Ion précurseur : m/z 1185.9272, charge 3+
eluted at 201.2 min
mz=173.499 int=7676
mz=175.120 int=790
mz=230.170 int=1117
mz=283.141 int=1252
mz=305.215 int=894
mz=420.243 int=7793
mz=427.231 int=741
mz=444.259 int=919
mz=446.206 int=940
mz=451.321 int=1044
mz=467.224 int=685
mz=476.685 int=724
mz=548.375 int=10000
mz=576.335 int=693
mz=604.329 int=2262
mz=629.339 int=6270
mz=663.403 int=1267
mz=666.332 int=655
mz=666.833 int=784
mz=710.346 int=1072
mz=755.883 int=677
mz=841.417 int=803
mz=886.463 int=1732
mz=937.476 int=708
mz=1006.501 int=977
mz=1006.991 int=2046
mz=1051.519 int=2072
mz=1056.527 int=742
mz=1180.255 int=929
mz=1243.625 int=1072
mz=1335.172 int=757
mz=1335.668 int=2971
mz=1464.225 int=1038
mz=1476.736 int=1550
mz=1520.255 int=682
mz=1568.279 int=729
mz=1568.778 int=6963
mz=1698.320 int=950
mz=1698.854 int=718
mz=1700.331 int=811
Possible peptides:
* (+304.21)-DPSPGQPSNFIVPFQ(+0.98)EQAWQRPDGQPATR, probability 0.55
* (+304.21)-DPSPGQPSNFIVPFQEQAWQ(+0.98)RPDGQPATR, probability 0.10
* (+304.21)-DPSPGQPSNFIVPFQEQ(+0.98)AWQRPDGQPATR, probability 0.10
The peaks do not settle the modification site.
Observed mass: 3554.760 Da
Ion assignments, taking the likeliest candidate: 175.120 y1, 283.141 internal PGQ, 305.215 tag ion, 420.243 b1, 427.231 y4-NH3, 444.259 y4, 446.206 internal PSNF, 467.224 internal PSPGQ, 576.335 a3, 604.329 b3, 629.339 y6, 755.883 y13++, 841.417 y8, 886.463 b6, 1006.991 y17++, 1056.527 y18++, 1180.255 parent-NH3+++, 1243.625 y21++, 1335.668 y23++, 1464.225 b23++, 1476.736 y26++, 1520.255 y27++, 1568.778 y28++

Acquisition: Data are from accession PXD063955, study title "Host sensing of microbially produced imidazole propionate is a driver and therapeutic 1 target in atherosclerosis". Sample organism: Mus musculus. Protein digestion was performed with trypsin. The fragmentation method was HCD, and the measurements were made on Orbitrap Fusion.